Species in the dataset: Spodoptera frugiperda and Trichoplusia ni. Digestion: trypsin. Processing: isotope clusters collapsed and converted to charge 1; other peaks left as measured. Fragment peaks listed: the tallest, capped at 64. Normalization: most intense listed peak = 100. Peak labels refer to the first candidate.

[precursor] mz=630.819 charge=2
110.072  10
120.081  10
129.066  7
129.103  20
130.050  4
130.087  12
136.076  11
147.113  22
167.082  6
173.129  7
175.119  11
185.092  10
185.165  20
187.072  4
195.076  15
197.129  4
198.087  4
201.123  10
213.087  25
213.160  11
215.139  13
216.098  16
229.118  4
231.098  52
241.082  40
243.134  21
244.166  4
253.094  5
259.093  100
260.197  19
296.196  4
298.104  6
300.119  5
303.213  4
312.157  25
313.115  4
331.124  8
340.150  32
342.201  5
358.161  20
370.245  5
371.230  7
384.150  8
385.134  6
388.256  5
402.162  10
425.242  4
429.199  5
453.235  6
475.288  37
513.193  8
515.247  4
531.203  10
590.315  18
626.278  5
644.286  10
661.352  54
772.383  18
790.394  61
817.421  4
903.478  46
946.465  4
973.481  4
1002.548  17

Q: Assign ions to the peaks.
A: 147.11 (y1 +K) | 260.20 (y2 +I) | 388.26 (y3 +Q) | 475.29 (y4 +S) | 590.32 (y5 +D) | 661.35 (y6 +A) | 790.39 (y7 +E) | 903.48 (y8 +L) | 1002.55 (y9 +V) | 259.09 (b2 +EE) | 358.16 (b3 +V) | 129.10 (y1-H2O) | 130.09 (y1-NH3) | 370.25 (y3-H2O) | 371.23 (y3-NH3) | 772.38 (y7-H2O) | 241.08 (b2-H2O) | 340.15 (b3-H2O) | 453.24 (b4-H2O) | 231.10 (a2) | 185.17 (int. VL-CO) | 187.07 (int. AD) | 198.09 (int. SQ-H2O) | 201.12 (int. EV-CO) | 213.16 (int. VL) | 215.14 (int. LE-CO) | 216.10 (int. SQ) | 229.12 (int. EV) | 243.13 (int. LE) | 313.12 (int. DSQ-H2O) | 331.12 (int. DSQ) | 342.20 (int. EVL) | 402.16 (int. ADSQ) | 429.20 (int. LEAD)

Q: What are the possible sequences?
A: EEVLEADSQIK
Estimated confidence: 0.99
Other candidates: none in contention

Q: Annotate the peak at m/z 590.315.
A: mz=590.315; ion=y5; description=the last 5 residues (DSQIK), charge 1+

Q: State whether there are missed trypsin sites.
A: Zero.

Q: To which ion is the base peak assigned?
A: m/z 259.093 is b2: the first 2 residues (EE), charge 1+.

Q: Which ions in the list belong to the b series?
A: b2 and b3.